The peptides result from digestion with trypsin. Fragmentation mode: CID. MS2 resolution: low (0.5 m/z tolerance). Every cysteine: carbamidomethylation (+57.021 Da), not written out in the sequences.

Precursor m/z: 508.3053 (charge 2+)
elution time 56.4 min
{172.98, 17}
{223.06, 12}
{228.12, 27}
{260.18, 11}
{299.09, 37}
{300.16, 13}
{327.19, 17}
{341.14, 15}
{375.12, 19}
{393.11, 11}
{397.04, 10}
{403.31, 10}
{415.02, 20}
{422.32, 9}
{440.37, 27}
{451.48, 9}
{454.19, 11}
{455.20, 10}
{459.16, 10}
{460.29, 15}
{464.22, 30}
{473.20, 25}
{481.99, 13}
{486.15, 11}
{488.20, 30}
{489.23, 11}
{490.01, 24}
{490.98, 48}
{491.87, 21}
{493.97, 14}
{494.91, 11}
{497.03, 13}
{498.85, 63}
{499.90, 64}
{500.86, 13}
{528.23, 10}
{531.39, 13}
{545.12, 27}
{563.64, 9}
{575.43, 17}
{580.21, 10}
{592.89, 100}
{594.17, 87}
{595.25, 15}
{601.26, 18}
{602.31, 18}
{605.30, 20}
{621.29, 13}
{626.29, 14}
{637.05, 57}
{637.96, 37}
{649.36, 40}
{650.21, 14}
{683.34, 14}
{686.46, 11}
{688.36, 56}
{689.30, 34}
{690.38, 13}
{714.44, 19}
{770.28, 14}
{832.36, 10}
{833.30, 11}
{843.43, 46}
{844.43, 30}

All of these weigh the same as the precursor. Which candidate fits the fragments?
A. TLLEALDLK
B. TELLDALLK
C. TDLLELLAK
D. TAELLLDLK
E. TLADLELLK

Candidate D: TAELLLDLK. Matched b and y ion counts: 5 for A, 3 for B, 2 for C, 10 for D and 1 for E.

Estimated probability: 0.99
Interpreted peaks:
y2 260.18
y3 375.12
y4 488.20
y5 601.26
y6 714.44
y7 843.43
y7++ 422.32
b2 172.98
b5 528.23
y4 isotope 489.23
y7 isotope 844.43